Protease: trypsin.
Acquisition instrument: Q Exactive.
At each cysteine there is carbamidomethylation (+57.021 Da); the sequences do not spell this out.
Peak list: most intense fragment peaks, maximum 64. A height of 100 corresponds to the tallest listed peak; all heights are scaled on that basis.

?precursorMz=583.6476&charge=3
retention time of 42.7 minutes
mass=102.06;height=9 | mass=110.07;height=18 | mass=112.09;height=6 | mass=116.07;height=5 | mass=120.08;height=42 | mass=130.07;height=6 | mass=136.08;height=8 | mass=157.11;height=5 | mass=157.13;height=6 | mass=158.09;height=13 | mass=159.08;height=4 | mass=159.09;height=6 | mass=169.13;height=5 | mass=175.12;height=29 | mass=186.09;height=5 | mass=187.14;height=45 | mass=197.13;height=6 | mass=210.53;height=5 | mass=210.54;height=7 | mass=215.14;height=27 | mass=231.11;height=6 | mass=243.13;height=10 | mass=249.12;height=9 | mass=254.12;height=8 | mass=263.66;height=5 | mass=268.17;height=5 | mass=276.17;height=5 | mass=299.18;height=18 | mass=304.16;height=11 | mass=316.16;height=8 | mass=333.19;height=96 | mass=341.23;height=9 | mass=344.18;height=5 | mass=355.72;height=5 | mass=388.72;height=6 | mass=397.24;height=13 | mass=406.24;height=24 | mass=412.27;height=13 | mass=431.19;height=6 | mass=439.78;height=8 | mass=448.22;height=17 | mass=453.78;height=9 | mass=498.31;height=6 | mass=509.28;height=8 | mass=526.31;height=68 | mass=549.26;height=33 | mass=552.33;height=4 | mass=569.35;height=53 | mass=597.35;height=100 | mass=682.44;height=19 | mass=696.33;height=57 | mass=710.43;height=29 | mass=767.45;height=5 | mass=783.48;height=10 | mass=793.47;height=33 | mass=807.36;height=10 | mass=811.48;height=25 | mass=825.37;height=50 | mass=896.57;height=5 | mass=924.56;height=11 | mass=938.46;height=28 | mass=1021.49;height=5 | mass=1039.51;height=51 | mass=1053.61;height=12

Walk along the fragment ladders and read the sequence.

The precursor is at m/z 583.6476, its charge is 3+, and its neutral mass is 1747.921 Da.

The y ladder begins at 19.018 (water plus a proton) and is read from the C-terminus:
y1 175.12: +156.10 = R
y2 276.17: +101.05 = T
y3 333.19: +57.02 = G
y4 448.22: +115.03 = D
y5 549.26: +101.04 = T
y6 696.33: +147.07 = F
y7 825.37: +129.04 = E
y8 938.46: +113.09 = L/I
y9 1039.51: +101.05 = T
From the last y ion to the intact peptide (MH+): 709.42 = a stretch that the mass alone does not identify

Here is the b series, read from the N-terminus and starting from a proton (1.007):
b 341.23: +340.22 = a stretch that the mass alone does not identify
b 412.27: +71.04 = A
b 526.31: +114.04 = N
b 597.35: +71.04 = A
b 710.43: +113.08 = L/I
b 811.48: +101.05 = T
b 924.56: +113.08 = L/I
b 1053.61: +129.05 = E

Combined: <gap 340.22>ANALTLEFTDGTR. These steps give only the mass of each gap. Each L may be isoleucine.

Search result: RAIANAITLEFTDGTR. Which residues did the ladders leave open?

- RAI: calculated 340.222, observed 340.22
Whole peptide: calculated 1747.922 Da, measured 1747.921.

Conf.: 99%
Identified fragments: y1 = 175.12, y2 = 276.17, y3 = 333.19, y4 = 448.22, y5 = 549.26, y6 = 696.33, y7 = 825.37, y8 = 938.46, y9 = 1039.51, b3 = 341.23, b4 = 412.27, b5 = 526.31, b5²⁺ = 263.66, b6 = 597.35, b6²⁺ = 299.18, b7 = 710.43, b7²⁺ = 355.72, b8 = 811.48, b8²⁺ = 406.24, b9 = 924.56, b10 = 1053.61, y1-H2O = 157.11, y1-NH3 = 158.09, y3-NH3 = 316.16, y4-NH3 = 431.19, y7-H2O = 807.36, y9-H2O = 1021.49, b5-NH3 = 509.28, b8-H2O = 793.47, b8-H2O²⁺ = 397.24, b9-H2O²⁺ = 453.78, a5 = 498.31, a6 = 569.35, a7 = 682.44, a8 = 783.48, a9 = 896.57, internal-GT = 159.08, internal-AN = 186.09, internal-IT-CO = 187.14, internal-IT-H2O = 197.13, internal-IT = 215.14, internal-FT-H2O = 231.11, internal-LE = 243.13, internal-FT = 249.12, internal-TLE = 344.18, immonium E = 102.06, immonium R-NH3 = 112.09, immonium F = 120.08